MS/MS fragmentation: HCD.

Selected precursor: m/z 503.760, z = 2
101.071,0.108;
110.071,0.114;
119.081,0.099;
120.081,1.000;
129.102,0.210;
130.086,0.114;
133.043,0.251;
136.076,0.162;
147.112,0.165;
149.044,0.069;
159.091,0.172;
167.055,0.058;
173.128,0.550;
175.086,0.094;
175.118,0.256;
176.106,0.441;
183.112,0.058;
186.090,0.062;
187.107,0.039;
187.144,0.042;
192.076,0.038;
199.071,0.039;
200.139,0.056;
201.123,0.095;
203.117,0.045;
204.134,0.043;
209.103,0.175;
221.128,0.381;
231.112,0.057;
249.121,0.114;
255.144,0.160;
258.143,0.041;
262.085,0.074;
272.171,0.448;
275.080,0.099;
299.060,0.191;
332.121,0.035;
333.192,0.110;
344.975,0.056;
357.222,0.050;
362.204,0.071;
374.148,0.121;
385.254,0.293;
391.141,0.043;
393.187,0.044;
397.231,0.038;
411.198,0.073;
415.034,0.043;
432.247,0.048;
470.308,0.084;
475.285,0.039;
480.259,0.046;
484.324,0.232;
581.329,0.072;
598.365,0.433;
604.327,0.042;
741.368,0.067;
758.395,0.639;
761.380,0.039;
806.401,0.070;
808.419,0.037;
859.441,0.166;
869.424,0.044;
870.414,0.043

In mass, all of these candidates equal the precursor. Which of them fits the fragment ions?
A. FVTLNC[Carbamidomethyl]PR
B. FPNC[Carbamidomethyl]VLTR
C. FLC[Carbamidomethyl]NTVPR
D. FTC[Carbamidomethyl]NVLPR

Answer: D

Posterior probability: 0.99
Peak annotations:
* 120.08 = immonium F
* 133.04 = immonium C(cam)
* 175.12 = y1+
* 221.13 = a2+
* 231.11 = b2-H2O+
* 249.12 = b2+
* 255.14 = y2-NH3+
* 262.09 = int(TC[Carbamidomethyl])
* 272.17 = y2+
* 275.08 = int(C[Carbamidomethyl]N)
* 374.15 = int(C[Carbamidomethyl]NV)
* 385.25 = y3+
* 391.14 = b3-H2O+
* 484.32 = y4+
* 598.37 = y5+
* 741.37 = y6-NH3+
* 758.40 = y6+
* 859.44 = y7+